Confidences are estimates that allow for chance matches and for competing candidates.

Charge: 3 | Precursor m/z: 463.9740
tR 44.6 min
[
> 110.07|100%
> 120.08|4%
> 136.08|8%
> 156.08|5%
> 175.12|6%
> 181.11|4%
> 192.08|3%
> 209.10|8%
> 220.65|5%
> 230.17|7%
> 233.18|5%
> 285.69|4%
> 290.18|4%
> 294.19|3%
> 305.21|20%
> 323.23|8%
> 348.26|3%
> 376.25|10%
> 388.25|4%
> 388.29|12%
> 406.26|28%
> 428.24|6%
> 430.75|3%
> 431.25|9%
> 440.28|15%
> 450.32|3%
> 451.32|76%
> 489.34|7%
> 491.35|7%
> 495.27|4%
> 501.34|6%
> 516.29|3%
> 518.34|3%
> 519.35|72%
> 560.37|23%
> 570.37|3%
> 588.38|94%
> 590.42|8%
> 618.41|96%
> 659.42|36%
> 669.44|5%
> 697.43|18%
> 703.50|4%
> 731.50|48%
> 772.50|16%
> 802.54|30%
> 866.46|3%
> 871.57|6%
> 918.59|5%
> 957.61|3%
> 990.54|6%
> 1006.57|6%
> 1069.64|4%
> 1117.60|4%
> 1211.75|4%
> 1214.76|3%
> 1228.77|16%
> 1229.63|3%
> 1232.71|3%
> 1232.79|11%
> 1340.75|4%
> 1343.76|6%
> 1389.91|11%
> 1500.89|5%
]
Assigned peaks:
* 451.32 = y1
* 588.38 = y2
* 772.50 = y4
* 871.57 = y5
* 406.26 = b1
* 519.35 = b2
* 618.41 = b3
* 802.54 = b5
* 570.37 = y2-H2O
* 501.34 = b2-H2O
* 491.35 = a2
* 590.42 = a3
* 1389.91 = precursor
* 110.07 = immonium H
* 305.21 = intact tag
Ranked matches: {"[+304.2071]-TIVALHK[+304.2071]": "favoured"}

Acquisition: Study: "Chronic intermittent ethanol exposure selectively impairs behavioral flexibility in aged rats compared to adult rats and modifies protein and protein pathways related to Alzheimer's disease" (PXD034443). organism=Rattus norvegicus. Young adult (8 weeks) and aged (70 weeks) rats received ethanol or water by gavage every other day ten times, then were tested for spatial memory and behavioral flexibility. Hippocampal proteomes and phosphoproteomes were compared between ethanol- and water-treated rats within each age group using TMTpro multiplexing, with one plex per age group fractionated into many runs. Recorded for this sample: material: hippocampus; time: aged (70 weeks old at start); tmt mix: ethanol gavage and water gavage rats; fraction: 5. Digestion protease: trypsin. Data were collected on Q Exactive HF.